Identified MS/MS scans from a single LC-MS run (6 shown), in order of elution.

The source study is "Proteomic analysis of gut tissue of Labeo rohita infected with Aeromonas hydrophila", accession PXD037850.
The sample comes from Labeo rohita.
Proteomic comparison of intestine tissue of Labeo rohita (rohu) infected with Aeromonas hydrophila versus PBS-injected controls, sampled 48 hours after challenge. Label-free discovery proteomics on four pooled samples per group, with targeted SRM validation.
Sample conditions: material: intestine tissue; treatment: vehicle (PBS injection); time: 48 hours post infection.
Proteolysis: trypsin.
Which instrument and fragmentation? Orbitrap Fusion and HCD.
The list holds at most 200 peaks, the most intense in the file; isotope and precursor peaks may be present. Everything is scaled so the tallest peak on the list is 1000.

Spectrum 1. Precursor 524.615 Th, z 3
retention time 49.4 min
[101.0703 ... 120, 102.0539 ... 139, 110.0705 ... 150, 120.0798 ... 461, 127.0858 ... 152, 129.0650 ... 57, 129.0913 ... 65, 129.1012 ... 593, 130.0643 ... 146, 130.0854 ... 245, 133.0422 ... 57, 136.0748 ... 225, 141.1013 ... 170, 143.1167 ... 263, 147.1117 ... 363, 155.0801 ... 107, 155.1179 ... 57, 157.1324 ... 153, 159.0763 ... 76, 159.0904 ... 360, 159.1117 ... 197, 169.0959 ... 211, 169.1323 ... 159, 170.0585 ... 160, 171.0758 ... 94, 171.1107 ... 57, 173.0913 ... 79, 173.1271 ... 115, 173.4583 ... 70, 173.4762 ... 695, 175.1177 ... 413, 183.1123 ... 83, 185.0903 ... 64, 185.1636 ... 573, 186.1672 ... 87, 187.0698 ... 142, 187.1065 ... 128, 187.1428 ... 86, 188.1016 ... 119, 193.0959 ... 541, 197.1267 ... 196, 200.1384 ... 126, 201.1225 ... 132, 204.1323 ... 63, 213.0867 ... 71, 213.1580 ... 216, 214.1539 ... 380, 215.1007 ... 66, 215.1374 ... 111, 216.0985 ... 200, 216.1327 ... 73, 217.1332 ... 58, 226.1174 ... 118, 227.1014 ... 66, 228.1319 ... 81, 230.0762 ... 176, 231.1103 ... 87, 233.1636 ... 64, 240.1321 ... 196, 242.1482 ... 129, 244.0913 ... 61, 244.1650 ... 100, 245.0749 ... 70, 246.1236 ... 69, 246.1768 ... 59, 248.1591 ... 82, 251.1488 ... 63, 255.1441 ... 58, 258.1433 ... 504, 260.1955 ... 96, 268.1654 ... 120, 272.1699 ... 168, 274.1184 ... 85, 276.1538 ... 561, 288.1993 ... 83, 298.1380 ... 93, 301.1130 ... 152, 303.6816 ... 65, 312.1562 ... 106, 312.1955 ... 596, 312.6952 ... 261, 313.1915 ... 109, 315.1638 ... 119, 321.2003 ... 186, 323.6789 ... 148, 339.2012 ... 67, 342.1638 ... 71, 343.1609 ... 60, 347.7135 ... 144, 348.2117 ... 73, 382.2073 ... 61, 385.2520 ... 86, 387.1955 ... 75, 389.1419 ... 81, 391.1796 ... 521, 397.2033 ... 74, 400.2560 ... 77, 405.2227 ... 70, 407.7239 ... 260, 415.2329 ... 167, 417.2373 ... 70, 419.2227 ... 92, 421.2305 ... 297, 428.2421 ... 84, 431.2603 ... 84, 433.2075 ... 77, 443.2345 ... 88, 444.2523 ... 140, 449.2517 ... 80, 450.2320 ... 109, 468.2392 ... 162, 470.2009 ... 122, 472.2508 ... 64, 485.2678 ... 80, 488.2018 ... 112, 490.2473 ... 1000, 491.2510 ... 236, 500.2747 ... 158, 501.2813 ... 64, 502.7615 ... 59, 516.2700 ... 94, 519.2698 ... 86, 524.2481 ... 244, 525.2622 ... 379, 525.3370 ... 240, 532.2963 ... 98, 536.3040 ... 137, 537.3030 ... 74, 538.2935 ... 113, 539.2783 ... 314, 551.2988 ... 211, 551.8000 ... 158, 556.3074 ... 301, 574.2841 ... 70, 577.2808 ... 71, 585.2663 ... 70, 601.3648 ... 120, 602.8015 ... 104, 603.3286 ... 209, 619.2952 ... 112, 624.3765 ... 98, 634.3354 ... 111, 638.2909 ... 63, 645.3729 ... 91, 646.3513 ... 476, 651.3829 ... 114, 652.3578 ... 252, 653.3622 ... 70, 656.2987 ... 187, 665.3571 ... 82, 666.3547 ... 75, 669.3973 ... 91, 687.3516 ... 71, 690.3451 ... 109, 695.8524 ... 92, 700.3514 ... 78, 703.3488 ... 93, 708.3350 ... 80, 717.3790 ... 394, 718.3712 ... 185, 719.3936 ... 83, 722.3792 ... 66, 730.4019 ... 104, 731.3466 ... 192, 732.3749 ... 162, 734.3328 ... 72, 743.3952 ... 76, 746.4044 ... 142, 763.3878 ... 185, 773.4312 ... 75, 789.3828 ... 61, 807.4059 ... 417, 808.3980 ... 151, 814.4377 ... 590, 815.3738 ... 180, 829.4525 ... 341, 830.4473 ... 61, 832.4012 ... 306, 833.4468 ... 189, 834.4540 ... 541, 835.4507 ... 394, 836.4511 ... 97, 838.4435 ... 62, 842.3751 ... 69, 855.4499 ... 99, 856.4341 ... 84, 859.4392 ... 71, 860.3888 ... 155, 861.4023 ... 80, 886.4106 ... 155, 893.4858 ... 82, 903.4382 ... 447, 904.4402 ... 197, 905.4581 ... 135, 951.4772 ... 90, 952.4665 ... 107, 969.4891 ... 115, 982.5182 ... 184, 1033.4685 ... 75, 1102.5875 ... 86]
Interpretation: QIKDAIADNIVDEK
ID confidence: 0.99
Chemical formula: C67H114N18O25; Theoretical neutral mass: 1570.8203 Da; Explained intensity: 28%
Fragment matches:
- 490.25: y4
- 129.10: y1-H2O
- 276.15: y2
- 391.18: y3
- 258.14: y2-H2O
- 903.44: y8
- 717.38: y6
- 214.15: a2
- 147.11: y1
- 539.28: b5-NH3
- 832.40: y7
- 556.31: b5
- 652.36: b6-NH3
- 130.09: y1-NH3
- 491.25: y4 isotope
- 603.33: y5
- 904.44: y8 isotope
- 815.37: y7-NH3
- 468.24: b4-NH3
- 886.41: y8-NH3
- 301.11: int. ADN
- 102.05: Imm-E
- 242.15: b2
- 101.07: a1
- 315.16: int. KDA
- 969.49: b9
- 651.38: b6-H2O
- 538.29: b5-H2O
- 952.47: b9-NH3
- 855.45: b8
- 419.22: b8-H2O^2+
- 669.40: b6
- 951.48: b9-H2O
- 485.27: b4
- 700.35: y6-NH3
- 653.36: b6-NH3 isotope
- 722.38: y13^2+
- 343.16: int. DNI

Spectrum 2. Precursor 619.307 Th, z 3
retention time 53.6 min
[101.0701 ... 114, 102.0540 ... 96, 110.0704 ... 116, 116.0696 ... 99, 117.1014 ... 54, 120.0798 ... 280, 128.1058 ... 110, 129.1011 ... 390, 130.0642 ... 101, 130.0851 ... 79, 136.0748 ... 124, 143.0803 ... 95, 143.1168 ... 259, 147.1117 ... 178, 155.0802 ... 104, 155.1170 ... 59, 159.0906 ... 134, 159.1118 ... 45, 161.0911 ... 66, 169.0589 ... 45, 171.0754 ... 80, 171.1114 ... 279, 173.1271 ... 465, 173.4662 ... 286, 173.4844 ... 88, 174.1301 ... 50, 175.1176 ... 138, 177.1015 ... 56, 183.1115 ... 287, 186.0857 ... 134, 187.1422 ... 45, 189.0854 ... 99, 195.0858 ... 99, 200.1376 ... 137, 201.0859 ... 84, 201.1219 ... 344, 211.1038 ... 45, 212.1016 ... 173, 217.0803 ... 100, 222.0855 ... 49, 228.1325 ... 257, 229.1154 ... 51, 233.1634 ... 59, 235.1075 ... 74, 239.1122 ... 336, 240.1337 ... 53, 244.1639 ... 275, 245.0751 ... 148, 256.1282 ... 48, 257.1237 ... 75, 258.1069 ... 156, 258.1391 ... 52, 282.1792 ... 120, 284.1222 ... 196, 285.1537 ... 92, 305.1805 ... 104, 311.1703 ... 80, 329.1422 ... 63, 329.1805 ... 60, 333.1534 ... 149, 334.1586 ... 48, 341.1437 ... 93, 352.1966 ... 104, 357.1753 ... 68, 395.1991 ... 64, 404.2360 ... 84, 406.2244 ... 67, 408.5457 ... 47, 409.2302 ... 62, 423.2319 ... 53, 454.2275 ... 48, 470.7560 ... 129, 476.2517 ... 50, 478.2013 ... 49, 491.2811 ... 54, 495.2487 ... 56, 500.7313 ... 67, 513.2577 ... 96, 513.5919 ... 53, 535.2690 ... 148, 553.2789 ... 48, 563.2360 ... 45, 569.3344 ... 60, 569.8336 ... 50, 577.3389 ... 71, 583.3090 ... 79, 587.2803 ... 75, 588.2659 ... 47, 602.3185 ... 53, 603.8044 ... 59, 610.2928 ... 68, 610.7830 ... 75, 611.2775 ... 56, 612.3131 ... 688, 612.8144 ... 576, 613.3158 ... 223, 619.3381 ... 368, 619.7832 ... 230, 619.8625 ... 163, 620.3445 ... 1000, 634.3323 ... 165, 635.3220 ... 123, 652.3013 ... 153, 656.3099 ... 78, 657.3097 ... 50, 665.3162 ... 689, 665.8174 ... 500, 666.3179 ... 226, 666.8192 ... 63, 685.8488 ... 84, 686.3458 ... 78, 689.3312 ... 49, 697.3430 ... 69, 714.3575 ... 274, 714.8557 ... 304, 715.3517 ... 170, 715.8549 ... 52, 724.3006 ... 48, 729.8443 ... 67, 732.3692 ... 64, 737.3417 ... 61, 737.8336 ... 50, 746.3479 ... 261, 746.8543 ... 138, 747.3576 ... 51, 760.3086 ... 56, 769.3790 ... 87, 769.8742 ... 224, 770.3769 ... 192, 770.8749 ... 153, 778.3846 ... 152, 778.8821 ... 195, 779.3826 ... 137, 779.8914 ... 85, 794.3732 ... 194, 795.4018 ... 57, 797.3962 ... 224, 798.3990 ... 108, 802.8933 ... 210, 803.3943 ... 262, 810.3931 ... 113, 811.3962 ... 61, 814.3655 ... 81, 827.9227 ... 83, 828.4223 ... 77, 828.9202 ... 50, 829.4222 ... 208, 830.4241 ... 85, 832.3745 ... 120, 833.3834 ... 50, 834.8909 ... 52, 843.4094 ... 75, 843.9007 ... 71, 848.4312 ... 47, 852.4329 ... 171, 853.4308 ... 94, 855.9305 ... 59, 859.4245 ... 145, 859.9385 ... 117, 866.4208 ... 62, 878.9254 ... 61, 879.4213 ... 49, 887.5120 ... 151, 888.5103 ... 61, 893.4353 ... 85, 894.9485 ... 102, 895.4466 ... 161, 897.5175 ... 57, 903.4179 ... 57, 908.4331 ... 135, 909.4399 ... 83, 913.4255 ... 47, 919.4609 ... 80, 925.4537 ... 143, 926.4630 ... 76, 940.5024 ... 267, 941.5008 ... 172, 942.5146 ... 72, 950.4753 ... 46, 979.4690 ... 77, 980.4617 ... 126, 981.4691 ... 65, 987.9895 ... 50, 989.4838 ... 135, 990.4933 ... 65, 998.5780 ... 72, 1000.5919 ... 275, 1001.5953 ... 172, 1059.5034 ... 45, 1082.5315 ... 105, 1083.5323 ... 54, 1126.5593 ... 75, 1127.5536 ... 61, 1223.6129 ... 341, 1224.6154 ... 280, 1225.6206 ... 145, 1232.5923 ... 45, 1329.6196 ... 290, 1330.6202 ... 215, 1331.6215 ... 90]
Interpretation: VAEGAVPNEHGTWLYGR
ID confidence: 0.99
Chemical formula: C83H122N24O25; Theoretical neutral mass: 1854.9013 Da; Explained intensity: 26%
Fragment matches:
- 665.32: y11^2+
- 665.82: y11^2+ isotope
- 714.86: y12^2+
- 1329.62: y11
- 171.11: b2
- 143.12: a2
- 228.13: int. GAV
- 666.32: y11^2+ 2nd isotope
- 769.87: y14-H2O^2+
- 1330.62: y11 isotope
- 778.88: y14^2+
- 770.38: y14-H2O^2+ isotope
- 852.43: y7
- 715.35: y12^2+ isotope
- 258.11: int. AEG
- 770.87: y14-H2O^2+ 2nd isotope
- 778.38: y6-NH3
- 175.12: y1
- 779.38: y14^2+ isotope
- 989.48: y8
- 159.09: Imm-W
- 136.07: Imm-Y
- 110.07: Imm-H
- 102.05: Imm-E
- 853.43: y7 isotope
- 341.14: int. PNE
- 1331.62: y11 2nd isotope
- 779.89: y14^2+ 2nd isotope
- 311.17: int. VPN
- 656.31: y11-H2O^2+
- 843.41: y15^2+
- 357.18: b4
- 990.49: y8 isotope
- 395.20: y3
- 329.14: int. AEGA
- 666.82: y11^2+ 3rd isotope
- 878.93: y16^2+
- 329.18: a4
- 795.40: y6
- 495.25: y8^2+
- 834.89: y15-NH3^2+
- 715.85: y12^2+ 2nd isotope
- 879.42: y16^2+ isotope
- 478.20: int. PNEH
- 1232.59: y10

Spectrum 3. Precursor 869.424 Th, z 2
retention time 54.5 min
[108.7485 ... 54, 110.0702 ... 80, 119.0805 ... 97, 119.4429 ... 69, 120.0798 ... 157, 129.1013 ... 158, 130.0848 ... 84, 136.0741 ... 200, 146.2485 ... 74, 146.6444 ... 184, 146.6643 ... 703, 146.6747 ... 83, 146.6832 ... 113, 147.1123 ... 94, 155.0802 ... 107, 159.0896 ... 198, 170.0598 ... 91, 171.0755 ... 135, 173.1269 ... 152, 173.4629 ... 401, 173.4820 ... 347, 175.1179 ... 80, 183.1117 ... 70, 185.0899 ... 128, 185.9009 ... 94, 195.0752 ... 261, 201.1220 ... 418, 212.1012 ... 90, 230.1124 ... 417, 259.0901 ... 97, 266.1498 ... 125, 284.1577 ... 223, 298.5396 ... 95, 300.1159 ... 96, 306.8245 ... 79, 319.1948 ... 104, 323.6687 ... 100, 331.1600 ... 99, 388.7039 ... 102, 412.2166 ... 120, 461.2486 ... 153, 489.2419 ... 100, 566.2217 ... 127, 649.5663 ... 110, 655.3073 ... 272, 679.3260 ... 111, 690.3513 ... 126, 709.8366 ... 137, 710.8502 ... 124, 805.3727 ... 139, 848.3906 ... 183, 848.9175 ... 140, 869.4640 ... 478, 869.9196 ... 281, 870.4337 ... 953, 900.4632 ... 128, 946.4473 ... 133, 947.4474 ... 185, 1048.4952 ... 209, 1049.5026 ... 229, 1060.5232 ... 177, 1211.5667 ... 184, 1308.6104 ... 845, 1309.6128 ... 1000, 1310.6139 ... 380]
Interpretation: VTTQPYGSVDSAAWQK
ID confidence: 0.99
Chemical formula: C77H116N20O26; Theoretical neutral mass: 1736.8370 Da; Explained intensity: 43%
Fragment matches:
- 1309.61: y12 isotope
- 1308.61: y12
- 201.12: b2
- 230.11: int. SAA
- 1310.61: y12 2nd isotope
- 1049.50: b10 isotope
- 284.16: b3-H2O
- 1048.50: b10
- 136.07: Imm-Y
- 159.09: Imm-W
- 1211.57: y11
- 129.10: y1-H2O
- 461.25: y3
- 173.13: a2
- 805.37: y7
- 709.84: y13-H2O^2+
- 690.35: b6
- 412.22: b4-H2O
- 331.16: int. TTQ
- 147.11: y1
- 212.10: int. SAA-H2O
- 130.08: y1-NH3
- 183.11: b2-H2O

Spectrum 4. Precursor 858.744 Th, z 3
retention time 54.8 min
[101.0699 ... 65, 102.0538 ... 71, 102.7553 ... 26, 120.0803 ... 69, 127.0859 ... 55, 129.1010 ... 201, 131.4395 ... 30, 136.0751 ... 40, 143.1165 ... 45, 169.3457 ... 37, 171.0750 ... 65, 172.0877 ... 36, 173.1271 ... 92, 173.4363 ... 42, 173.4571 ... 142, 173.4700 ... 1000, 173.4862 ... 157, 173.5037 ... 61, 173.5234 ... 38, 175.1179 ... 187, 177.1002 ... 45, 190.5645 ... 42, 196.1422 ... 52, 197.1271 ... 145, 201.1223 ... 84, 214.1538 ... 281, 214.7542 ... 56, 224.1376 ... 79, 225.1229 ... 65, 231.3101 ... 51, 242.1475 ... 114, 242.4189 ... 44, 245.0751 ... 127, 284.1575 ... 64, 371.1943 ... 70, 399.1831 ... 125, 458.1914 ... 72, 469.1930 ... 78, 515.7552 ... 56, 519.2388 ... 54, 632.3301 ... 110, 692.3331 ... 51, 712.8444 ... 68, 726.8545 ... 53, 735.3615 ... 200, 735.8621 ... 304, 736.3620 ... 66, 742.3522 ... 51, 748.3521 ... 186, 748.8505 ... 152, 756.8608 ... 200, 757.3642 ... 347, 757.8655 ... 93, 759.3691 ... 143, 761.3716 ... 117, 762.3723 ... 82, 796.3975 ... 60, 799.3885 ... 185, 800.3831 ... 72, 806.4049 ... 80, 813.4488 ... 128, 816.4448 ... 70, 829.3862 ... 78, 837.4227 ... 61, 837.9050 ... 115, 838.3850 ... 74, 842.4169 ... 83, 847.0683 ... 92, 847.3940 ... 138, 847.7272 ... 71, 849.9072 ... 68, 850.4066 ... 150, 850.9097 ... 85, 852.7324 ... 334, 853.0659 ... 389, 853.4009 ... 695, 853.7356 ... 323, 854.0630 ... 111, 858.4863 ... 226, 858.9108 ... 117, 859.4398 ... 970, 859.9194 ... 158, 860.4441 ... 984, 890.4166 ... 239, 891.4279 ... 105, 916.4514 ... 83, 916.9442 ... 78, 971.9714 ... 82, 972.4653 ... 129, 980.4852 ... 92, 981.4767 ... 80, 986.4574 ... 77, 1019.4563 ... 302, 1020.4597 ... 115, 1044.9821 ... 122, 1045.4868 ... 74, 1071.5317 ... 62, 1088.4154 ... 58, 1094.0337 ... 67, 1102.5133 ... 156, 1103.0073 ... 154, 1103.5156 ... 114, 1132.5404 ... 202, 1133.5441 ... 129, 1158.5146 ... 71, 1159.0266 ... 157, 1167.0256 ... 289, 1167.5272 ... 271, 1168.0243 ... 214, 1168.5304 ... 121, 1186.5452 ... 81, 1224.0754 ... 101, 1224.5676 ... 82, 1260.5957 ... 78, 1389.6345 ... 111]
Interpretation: QLEDEQNSLKEQLEEEEEAKR
ID confidence: 0.99
Chemical formula: C105H172N30O45; Theoretical neutral mass: 2573.2093 Da; Explained intensity: 38%; Protein match: Myosin-9 (ROHU_007239, A0A498MEV5); Protein positions: 836-856
Fragment matches:
- 853.40: precursor-H2O^3+ 2nd isotope
- 853.07: precursor-H2O^3+ isotope
- 852.73: precursor-H2O^3+
- 853.74: precursor-H2O^3+ 3rd isotope
- 1019.46: y8
- 1167.03: y19^2+
- 214.15: a2
- 1167.53: y19^2+ isotope
- 890.42: y7
- 1168.02: y19^2+ 2nd isotope
- 1132.54: y9
- 175.12: y1
- 1102.51: y18^2+
- 1103.01: y18^2+ isotope
- 759.37: y12^2+
- 972.47: y16-NH3^2+ isotope
- 1133.54: y9 isotope
- 1168.53: y19^2+ 3rd isotope
- 761.37: y6
- 1020.46: y8 isotope
- 242.15: b2
- 1103.52: y18^2+ 2nd isotope
- 1389.63: y11
- 632.33: y5
- 891.43: y7 isotope
- 980.49: y16^2+
- 916.45: y15^2+
- 971.97: y16-NH3^2+
- 762.37: y6 isotope
- 224.14: b2-H2O
- 1260.60: y10
- 469.19: b4-NH3
- 102.05: Imm-E
- 1158.51: y19-NH3^2+
- 371.19: b3
- 101.07: a1
- 225.12: b2-NH3

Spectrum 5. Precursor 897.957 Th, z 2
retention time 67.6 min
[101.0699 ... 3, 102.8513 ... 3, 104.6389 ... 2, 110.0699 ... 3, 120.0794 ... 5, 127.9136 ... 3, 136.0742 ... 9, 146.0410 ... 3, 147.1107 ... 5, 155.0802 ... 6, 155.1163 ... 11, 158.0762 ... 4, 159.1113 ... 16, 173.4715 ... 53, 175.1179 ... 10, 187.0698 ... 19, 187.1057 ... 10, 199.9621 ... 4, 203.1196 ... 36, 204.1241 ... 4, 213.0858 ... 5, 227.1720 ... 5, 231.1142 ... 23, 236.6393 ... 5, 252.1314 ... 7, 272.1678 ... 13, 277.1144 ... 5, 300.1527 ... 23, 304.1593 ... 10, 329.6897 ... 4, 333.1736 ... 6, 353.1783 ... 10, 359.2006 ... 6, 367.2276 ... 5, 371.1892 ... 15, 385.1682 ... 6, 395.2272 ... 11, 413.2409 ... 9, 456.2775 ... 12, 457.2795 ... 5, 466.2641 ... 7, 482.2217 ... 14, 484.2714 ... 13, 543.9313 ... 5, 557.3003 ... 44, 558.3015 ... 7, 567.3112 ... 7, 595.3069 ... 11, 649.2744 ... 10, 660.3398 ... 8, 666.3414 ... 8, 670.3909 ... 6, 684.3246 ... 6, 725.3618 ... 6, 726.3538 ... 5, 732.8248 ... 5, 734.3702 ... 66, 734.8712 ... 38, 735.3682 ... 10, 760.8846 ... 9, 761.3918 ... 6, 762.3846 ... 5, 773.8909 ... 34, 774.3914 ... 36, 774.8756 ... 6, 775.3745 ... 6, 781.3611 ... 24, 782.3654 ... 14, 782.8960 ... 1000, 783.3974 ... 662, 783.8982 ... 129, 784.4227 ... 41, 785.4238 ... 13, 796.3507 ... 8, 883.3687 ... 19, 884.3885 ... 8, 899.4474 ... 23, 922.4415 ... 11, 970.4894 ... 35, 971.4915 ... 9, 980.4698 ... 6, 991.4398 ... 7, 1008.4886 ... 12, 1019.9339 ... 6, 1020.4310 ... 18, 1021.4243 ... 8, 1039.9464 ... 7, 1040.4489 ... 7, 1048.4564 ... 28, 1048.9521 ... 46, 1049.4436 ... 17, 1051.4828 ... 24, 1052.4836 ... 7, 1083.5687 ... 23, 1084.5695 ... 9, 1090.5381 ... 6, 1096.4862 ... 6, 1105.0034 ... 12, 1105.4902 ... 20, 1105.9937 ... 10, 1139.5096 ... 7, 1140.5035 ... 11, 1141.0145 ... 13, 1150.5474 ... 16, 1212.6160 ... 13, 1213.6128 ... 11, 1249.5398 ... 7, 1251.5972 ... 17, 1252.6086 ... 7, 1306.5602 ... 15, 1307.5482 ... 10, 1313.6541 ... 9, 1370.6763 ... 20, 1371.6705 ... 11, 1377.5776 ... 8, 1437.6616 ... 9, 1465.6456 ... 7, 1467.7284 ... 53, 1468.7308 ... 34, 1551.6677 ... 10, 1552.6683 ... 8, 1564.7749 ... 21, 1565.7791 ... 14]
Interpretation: VMPPGTELADNLPTSPR
ID confidence: 0.99
Chemical formula: C77H127N21O26S; Theoretical neutral mass: 1793.8982 Da; Explained intensity: 75%; Protein match: Sulfotransferase (ROHU_029416, A0A498M4P6); Protein positions: 70-86
Fragment matches:
- 782.90: y15^2+
- 783.40: y15^2+ isotope
- 783.90: y15^2+ 2nd isotope
- 734.37: y14^2+
- 1467.73: y14
- 557.30: y5
- 784.42: y7
- 734.87: y14^2+ isotope
- 203.12: a2
- 774.39: y15-NH3^2+
- 970.49: y9
- 773.89: y15-H2O^2+
- 1468.73: y14 isotope
- 1083.57: y10
- 300.15: int. LAD
- 231.11: b2
- 1564.77: y15
- 1370.68: y13
- 187.07: int. AD
- 482.22: int. PPGTE
- 1565.78: y15 isotope
- 785.42: y7 isotope
- 272.17: y2
- 1212.62: y11
- 1213.61: y11 isotope
- 1371.67: y13 isotope
- 595.31: int. PPGTEL
- 175.12: y1
- 353.18: int. PPGT
- 735.37: y14^2+ 2nd isotope
- 1313.65: y12
- 971.49: y9 isotope
- 1084.57: y10 isotope
- 252.13: int. PPG
- 558.30: y5 isotope
- 725.36: y14-H2O^2+
- 359.20: y3
- 385.17: int. PGTE
- 155.08: int. PG
- 670.39: y6
- 204.12: a2 isotope

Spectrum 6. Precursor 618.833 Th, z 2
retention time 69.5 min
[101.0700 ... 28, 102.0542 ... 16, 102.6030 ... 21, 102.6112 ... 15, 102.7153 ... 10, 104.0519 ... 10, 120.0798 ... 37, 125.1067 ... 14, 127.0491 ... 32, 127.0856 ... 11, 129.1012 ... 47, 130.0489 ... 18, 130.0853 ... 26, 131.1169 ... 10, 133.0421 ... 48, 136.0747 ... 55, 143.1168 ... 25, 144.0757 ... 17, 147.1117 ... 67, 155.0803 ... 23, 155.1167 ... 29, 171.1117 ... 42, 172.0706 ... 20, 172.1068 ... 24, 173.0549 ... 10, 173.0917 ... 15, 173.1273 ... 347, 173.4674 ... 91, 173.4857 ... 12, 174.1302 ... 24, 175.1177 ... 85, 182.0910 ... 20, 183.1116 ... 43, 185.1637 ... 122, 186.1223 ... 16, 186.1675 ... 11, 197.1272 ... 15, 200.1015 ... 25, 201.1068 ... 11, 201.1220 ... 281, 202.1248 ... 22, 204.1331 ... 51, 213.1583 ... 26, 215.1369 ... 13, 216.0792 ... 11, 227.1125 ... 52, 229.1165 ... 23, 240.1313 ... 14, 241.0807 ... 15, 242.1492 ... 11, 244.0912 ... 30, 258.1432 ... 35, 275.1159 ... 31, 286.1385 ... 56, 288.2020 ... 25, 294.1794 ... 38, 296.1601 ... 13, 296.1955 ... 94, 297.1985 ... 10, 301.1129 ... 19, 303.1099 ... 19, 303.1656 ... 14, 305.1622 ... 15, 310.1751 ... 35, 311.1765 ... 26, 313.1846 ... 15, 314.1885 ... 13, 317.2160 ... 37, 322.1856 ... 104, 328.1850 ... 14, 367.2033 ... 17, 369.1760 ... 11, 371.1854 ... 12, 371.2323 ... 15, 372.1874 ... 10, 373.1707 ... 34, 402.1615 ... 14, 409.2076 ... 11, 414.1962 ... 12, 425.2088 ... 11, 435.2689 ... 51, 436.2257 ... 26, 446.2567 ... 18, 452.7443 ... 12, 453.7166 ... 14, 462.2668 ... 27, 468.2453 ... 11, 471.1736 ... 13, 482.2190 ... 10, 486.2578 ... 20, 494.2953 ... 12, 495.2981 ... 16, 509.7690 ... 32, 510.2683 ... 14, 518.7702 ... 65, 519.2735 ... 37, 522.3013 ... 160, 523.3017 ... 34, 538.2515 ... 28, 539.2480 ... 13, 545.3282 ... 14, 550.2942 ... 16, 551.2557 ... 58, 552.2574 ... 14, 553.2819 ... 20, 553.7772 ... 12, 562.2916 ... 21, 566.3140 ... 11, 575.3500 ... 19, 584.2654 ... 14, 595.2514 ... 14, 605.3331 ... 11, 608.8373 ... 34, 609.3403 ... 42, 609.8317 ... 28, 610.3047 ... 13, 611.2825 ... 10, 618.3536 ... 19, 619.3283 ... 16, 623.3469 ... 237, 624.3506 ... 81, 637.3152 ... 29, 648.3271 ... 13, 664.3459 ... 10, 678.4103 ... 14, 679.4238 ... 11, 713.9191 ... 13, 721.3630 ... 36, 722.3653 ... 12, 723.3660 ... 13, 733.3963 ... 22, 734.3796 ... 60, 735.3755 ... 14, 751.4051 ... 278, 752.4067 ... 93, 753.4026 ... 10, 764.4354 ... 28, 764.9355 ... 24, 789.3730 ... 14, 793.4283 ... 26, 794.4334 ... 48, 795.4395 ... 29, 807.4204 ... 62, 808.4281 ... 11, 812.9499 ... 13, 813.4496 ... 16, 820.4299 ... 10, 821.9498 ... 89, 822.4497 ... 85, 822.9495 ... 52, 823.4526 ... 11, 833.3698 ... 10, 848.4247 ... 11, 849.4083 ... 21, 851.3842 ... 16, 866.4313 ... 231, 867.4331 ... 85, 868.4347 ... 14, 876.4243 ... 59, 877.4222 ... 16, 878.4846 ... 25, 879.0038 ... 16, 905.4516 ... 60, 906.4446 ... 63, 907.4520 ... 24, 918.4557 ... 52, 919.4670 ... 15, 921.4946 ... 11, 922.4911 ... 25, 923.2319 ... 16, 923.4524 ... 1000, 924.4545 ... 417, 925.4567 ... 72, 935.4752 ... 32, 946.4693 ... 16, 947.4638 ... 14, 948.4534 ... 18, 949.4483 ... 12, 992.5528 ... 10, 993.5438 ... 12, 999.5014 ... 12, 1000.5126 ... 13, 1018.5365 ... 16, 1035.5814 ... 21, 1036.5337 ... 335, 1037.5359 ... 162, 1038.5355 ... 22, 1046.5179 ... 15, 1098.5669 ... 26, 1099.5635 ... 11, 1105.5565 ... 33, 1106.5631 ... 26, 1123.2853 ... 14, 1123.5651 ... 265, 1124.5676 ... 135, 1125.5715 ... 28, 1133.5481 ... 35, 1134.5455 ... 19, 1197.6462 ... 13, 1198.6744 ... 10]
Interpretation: LSLGDQTSIFR
ID confidence: 0.99
Chemical formula: C54H89N15O18; Theoretical neutral mass: 1235.6510 Da; Explained intensity: 62%; Protein match: Phosphorylase b kinase regulatory subunit (ROHU_015029, A0A498NR97); Protein positions: 964-974
Fragment matches:
- 923.45: y8
- 924.45: y8 isotope
- 173.13: a2
- 1036.53: y9
- 201.12: b2
- 751.41: y6
- 1123.57: y10
- 623.35: y5
- 866.43: y7
- 1037.54: y9 isotope
- 522.30: y4
- 1124.57: y10 isotope
- 322.19: y2
- 296.20: b3-H2O
- 752.41: y6 isotope
- 175.12: y1
- 867.43: y7 isotope
- 624.35: y5 isotope
- 925.46: y8 2nd isotope
- 518.77: y9^2+
- 734.38: y6-NH3
- 286.14: int. LGD
- 435.27: y3
- 183.11: b2-H2O
- 171.11: int. LG
- 519.27: y9^2+ isotope
- 120.08: Imm-F
- 258.14: int. SLG
- 523.30: y4 isotope
- 373.17: int. SLGD
- 1105.56: y10-H2O
- 509.77: y9-H2O^2+
- 244.09: int. DQ
- 101.07: Imm-Q
- 1125.57: y10 2nd isotope
- 1106.56: y10-H2O isotope
- 143.12: int. LG-CO
- 174.13: a2 isotope
- 733.40: y6-H2O
- 1038.54: y9 2nd isotope
- 202.12: b2 isotope
- 849.41: y7-NH3
- 562.29: y10^2+
- 486.26: b5
- 553.28: y10-H2O^2+
- 301.11: int. GDQ
- 367.20: y6-H2O^2+
- 305.16: y2-NH3
- 240.13: int. SLG-H2O
- 868.43: y7 2nd isotope
- 510.27: y9-H2O^2+ isotope
- 453.72: y8-NH3^2+
- 402.16: int. GDQT
- 414.20: int. LGDQ
- 425.21: y7-NH3^2+
- 468.25: b5-H2O
- 848.42: y7-H2O
- 605.33: y5-H2O
- 297.20: b3-H2O isotope
- 173.05: int. GD